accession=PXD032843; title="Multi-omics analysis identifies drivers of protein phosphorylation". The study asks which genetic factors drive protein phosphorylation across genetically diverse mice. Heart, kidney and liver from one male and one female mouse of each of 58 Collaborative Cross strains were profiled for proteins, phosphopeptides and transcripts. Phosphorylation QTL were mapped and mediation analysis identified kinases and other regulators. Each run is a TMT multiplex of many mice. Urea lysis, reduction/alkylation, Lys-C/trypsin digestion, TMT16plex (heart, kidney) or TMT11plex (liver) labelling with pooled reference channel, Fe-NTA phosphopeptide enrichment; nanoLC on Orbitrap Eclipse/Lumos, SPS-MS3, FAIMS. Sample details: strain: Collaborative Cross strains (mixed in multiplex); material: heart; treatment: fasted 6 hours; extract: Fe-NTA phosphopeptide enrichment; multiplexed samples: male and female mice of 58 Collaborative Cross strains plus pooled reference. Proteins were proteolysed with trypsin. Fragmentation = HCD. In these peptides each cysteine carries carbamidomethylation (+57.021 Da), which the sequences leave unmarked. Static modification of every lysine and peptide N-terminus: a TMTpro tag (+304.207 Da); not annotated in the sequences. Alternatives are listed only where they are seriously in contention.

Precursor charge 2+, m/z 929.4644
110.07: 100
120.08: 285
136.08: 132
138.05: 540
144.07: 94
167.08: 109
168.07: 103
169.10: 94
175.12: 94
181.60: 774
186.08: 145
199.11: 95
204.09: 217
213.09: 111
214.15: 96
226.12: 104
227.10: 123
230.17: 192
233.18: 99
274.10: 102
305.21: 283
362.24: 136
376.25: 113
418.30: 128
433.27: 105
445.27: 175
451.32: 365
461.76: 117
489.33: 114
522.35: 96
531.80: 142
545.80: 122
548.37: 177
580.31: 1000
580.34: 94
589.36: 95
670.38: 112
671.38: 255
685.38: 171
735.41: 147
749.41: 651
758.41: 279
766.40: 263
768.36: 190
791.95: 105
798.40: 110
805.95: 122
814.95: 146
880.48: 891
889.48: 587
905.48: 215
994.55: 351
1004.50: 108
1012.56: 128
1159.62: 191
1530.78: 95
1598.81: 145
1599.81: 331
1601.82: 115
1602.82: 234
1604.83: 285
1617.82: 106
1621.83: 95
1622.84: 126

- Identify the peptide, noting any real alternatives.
  GAFADRPAS[Phospho]PIQIM (confident)

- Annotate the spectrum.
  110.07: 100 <unassigned>
120.08: 285 <Imm-F>
136.08: 132 <unassigned>
138.05: 540 <unassigned>
144.07: 94 <unassigned>
167.08: 109 <unassigned>
168.07: 103 <unassigned>
169.10: 94 <unassigned>
175.12: 94 <unassigned>
181.60: 774 <unassigned>
186.08: 145 <unassigned>
199.11: 95 <unassigned>
204.09: 217 <unassigned>
213.09: 111 <unassigned>
214.15: 96 <unassigned>
226.12: 104 <unassigned>
227.10: 123 <unassigned>
230.17: 192 <unassigned>
233.18: 99 <unassigned>
274.10: 102 <unassigned>
305.21: 283 <cleaved tag>
362.24: 136 <b1>
376.25: 113 <unassigned>
418.30: 128 <unassigned>
433.27: 105 <b2>
445.27: 175 <unassigned>
451.32: 365 <unassigned>
461.76: 117 <unassigned>
489.33: 114 <unassigned>
522.35: 96 <unassigned>
531.80: 142 <unassigned>
545.80: 122 <b8++>
548.37: 177 <unassigned>
580.31: 1000 <b9-H3PO4++>
580.34: 94 <b3>
589.36: 95 <unassigned>
670.38: 112 <unassigned>
671.38: 255 <unassigned>
685.38: 171 <b11-H3PO4++>
735.41: 147 <unassigned>
749.41: 651 <b12-H3PO4++>
758.41: 279 <unassigned>
766.40: 263 <b5>
768.36: 190 <unassigned>
791.95: 105 <unassigned>
798.40: 110 <b12++>
805.95: 122 <b13-H3PO4++>
814.95: 146 <unassigned>
880.48: 891 <precursor-H3PO4++>
889.48: 587 <unassigned>
905.48: 215 <b6-NH3>
994.55: 351 <y9-H3PO4>
1004.50: 108 <unassigned>
1012.56: 128 <unassigned>
1159.62: 191 <b9-H3PO4>
1530.78: 95 <unassigned>
1598.81: 145 <unassigned>
1599.81: 331 <unassigned>
1601.82: 115 <unassigned>
1602.82: 234 <unassigned>
1604.83: 285 <unassigned>
1617.82: 106 <unassigned>
1621.83: 95 <unassigned>
1622.84: 126 <unassigned>

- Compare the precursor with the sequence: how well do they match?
  Calculation gives m/z 929.4663, hence an error of -2.1 ppm.

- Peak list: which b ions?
  b1, b2, b3, b5, b8 and b12.

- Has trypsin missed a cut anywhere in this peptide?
  None present.